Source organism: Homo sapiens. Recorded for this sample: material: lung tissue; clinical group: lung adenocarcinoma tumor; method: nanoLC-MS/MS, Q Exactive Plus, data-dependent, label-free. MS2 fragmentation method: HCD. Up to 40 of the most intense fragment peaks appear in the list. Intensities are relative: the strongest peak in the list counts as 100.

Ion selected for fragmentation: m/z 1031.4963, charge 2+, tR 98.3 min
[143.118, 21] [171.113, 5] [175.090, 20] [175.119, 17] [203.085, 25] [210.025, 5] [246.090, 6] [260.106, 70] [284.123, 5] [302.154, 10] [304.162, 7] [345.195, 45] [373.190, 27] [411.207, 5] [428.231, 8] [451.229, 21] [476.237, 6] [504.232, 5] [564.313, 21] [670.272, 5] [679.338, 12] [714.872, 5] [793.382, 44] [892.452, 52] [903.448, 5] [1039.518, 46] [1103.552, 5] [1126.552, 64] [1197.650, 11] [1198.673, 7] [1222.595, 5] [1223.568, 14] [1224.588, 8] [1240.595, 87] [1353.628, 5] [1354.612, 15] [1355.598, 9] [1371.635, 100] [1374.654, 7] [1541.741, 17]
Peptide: SSKAM[Oxidation]GIMNSFVNDIFER 90%
Mods: oxidation on M5
Elemental formula: C88H140N24O29S2
Monoisotopic mass: 2060.9659 Da
Peak assignments:
143.12	internal-GI-CO
171.11	internal-GI
175.12	y1
246.09	internal-MN
302.15	internal-GIM
304.16	y2
451.23	y3
564.31	y4
679.34	y5
793.38	y6
892.45	y7
1039.52	y8
1126.55	y9
1222.60	y10-H2O
1223.57	y10-NH3
1240.60	y10
1353.63	y11-H2O
1354.61	y11-NH3
1371.64	y11
1541.74	y13